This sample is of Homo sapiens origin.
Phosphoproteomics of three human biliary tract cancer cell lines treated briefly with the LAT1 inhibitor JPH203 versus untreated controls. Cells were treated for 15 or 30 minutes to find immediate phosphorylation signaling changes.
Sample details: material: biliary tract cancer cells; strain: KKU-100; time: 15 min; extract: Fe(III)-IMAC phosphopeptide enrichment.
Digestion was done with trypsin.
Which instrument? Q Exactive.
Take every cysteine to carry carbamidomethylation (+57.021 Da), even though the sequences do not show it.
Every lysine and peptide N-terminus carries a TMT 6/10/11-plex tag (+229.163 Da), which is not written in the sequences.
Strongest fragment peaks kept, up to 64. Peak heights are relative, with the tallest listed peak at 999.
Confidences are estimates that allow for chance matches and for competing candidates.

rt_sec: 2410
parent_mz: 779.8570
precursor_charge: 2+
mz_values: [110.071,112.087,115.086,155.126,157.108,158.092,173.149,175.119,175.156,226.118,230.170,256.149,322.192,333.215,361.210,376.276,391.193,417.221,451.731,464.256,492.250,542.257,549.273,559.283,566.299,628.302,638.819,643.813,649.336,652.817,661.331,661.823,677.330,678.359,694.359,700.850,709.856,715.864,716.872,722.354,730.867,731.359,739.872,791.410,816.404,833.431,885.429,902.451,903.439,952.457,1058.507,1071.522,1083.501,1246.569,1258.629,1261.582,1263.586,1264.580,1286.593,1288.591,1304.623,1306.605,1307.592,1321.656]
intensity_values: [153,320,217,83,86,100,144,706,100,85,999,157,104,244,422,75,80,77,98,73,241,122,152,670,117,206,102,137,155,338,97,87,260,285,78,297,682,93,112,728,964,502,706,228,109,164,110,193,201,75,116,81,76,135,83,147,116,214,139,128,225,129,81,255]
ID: MMGQRS[Phospho]PASER
Assignment confidence: near certain
Mods: phosphorylation on S6
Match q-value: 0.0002
Observed mass: 1557.699 Da
Stretches of unproven order: P7-A8, S9-E10
Fragment assignments:
* 175.12 = y1
* 391.19 = y3
* 559.28 = y5
* 361.21 = b1
* 492.25 = b2
* 549.27 = b3
* 677.33 = b4
* 833.43 = b5
* 417.22 = b5++
* 157.11 = y1-H2O
* 158.09 = y1-NH3
* 542.26 = y5-NH3
* 628.30 = y6-H3PO4
* 816.40 = b5-NH3
* 902.45 = b6-H3PO4
* 451.73 = b6-H3PO4++
* 643.81 = b10-H3PO4++
* 333.22 = a1
* 464.26 = a2
* 649.34 = a4
* 730.87 = precursor-H3PO4++
* 112.09 = Imm-R-NH3
* 230.17 = cleaved tag